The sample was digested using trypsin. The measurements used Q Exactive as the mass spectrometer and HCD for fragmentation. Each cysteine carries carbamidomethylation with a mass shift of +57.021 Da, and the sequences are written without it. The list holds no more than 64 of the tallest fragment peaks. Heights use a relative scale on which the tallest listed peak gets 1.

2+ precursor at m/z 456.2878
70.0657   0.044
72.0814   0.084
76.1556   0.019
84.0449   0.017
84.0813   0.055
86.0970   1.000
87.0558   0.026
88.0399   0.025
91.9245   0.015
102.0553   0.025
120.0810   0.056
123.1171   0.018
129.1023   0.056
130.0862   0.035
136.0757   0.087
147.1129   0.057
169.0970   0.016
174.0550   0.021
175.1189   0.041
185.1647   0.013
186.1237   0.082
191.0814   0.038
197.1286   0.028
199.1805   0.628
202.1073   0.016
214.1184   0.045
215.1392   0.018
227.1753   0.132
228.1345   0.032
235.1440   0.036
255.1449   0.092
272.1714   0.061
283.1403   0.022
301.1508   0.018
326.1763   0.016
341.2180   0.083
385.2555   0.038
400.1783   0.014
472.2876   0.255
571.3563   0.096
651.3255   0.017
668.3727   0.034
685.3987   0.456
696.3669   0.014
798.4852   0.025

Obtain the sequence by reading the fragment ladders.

Precursor neutral mass is 910.561 Da (m/z 456.2878, charge state 2+).

y-ion series, C-terminus onward, starting at 19.018 (water plus a proton):
y1 175.1189: +156.1011 = R
y2 272.1714: +97.0525 = P
y3 385.2555: +113.0841 = L/I
y4 472.2876: +87.0321 = S
y5 571.3563: +99.0687 = V
y6 685.3987: +114.0424 = N
y7 798.4852: +113.0865 = L/I
Delta mass, final y ion to intact peptide (MH+): 113.08 = L/I

b-ion series, N-terminus onward, starting at 1.007 (a proton):
b2 227.1753: +226.1680 = perhaps L/I + L/I
b3 341.2180: +114.0427 = N

The peptide in the match is LINVSLPR, at 910.560 Da by calculation. The masses do not tell L from I, so that choice is not read from the ladders.

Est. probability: 99%
Assignments: imm P at 70.07, imm V at 72.08, imm L/I at 86.10, imm N at 87.06, y1 at 175.12, NV-CO internal at 186.12, a2 at 199.18, NV internal at 214.12, b2 at 227.18, y4-NH3^2 at 228.13, y2-NH3 at 255.14, y2 at 272.17, NVS-H2O internal at 283.14, NVS internal at 301.15, b3 at 341.22, y3 at 385.26, y4 at 472.29, y5 at 571.36, y6-NH3 at 668.37, y6 at 685.40, y7 at 798.49